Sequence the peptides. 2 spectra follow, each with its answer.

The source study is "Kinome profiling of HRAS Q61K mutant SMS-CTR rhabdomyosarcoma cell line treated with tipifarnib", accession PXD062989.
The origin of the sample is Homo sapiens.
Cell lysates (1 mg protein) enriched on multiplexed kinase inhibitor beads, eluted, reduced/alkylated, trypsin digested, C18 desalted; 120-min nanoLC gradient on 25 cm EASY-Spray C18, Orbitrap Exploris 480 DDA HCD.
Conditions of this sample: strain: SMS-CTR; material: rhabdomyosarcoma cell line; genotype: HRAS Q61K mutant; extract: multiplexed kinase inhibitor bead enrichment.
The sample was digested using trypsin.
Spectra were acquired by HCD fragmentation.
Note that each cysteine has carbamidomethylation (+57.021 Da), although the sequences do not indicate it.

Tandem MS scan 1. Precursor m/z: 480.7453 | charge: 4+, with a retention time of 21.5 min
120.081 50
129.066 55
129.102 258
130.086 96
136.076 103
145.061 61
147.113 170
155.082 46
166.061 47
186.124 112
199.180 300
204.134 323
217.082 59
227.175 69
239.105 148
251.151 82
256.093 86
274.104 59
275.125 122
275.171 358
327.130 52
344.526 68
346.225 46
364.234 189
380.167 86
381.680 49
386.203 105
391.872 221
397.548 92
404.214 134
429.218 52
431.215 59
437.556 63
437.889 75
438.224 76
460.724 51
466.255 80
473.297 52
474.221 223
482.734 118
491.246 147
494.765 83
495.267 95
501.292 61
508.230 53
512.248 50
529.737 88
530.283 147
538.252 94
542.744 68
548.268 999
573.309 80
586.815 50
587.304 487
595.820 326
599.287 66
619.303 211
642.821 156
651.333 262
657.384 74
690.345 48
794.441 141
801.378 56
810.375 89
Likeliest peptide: LIHHGVHHGANQAGSEAGK
Posterior probability: 99%
Other candidates: none found
Species: Homo sapiens
Fragment assignments:
120.081 50 n/a
129.066 55 internal GA
129.102 258 y1-H2O
130.086 96 y1-NH3
136.076 103 n/a
145.061 61 internal GS
147.113 170 y1
155.082 46 n/a
166.061 47 n/a
186.124 112 y2-H2O
199.180 300 a2
204.134 323 y2
217.082 59 internal SE
227.175 69 b2
239.105 148 n/a
251.151 82 b4++
256.093 86 internal GSE-H2O
274.104 59 internal GSE
275.125 122 internal HH
275.171 358 y3
327.130 52 n/a
344.526 68 n/a
346.225 46 b3-H2O
364.234 189 b3
380.167 86 internal HGAN
381.680 49 n/a
386.203 105 y4-H2O
391.872 221 b11+++
397.548 92 n/a
404.214 134 y4
429.218 52 n/a
431.215 59 internal HHGV
437.556 63 n/a
437.889 75 n/a
438.224 76 n/a
460.724 51 n/a
466.255 80 b8++
473.297 52 a4
474.221 223 y5-NH3
482.734 118 n/a
491.246 147 y5
494.765 83 b9++
495.267 95 b9++ isotope
501.292 61 b4
508.230 53 n/a
512.248 50 n/a
529.737 88 n/a
530.283 147 b10++
538.252 94 n/a
542.744 68 n/a
548.268 999 y6
573.309 80 n/a
586.815 50 n/a
587.304 487 b11++
595.820 326 n/a
599.287 66 n/a
619.303 211 y7
642.821 156 b12-NH3++
651.333 262 b12++
657.384 74 b6
690.345 48 n/a
794.441 141 b7
801.378 56 n/a
810.375 89 n/a

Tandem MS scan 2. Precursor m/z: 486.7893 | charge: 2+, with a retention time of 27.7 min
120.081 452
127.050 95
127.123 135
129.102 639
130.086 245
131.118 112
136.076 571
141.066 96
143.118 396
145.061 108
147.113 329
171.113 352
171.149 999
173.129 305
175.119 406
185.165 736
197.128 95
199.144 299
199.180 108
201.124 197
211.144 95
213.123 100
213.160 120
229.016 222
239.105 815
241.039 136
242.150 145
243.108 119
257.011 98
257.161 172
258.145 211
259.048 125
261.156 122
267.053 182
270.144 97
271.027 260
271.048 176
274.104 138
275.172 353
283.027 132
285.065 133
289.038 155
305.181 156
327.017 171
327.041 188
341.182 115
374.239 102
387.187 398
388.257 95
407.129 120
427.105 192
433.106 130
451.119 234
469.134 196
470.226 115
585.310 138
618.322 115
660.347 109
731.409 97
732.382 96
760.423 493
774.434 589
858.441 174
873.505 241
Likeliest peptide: VIGSELVQK
Posterior probability: 85%
Other candidates: other, probability 15%
Fragment assignments:
120.081 452 n/a
127.050 95 n/a
127.123 135 n/a
129.102 639 y1-H2O
130.086 245 y1-NH3
131.118 112 n/a
136.076 571 n/a
141.066 96 n/a
143.118 396 n/a
145.061 108 n/a
147.113 329 y1
171.113 352 n/a
171.149 999 n/a
173.129 305 n/a
175.119 406 n/a
185.165 736 a2
197.128 95 n/a
199.144 299 n/a
199.180 108 n/a
201.124 197 n/a
211.144 95 n/a
213.123 100 n/a
213.160 120 b2
229.016 222 n/a
239.105 815 n/a
241.039 136 n/a
242.150 145 n/a
243.108 119 n/a
257.011 98 n/a
257.161 172 y2-H2O
258.145 211 y2-NH3
259.048 125 n/a
261.156 122 n/a
267.053 182 n/a
270.144 97 n/a
271.027 260 n/a
271.048 176 n/a
274.104 138 n/a
275.172 353 y2
283.027 132 n/a
285.065 133 n/a
289.038 155 n/a
305.181 156 n/a
327.017 171 n/a
327.041 188 n/a
341.182 115 n/a
374.239 102 y3
387.187 398 n/a
388.257 95 n/a
407.129 120 n/a
427.105 192 n/a
433.106 130 n/a
451.119 234 n/a
469.134 196 n/a
470.226 115 n/a
585.310 138 n/a
618.322 115 n/a
660.347 109 n/a
731.409 97 n/a
732.382 96 n/a
760.423 493 y7
774.434 589 n/a
858.441 174 n/a
873.505 241 y8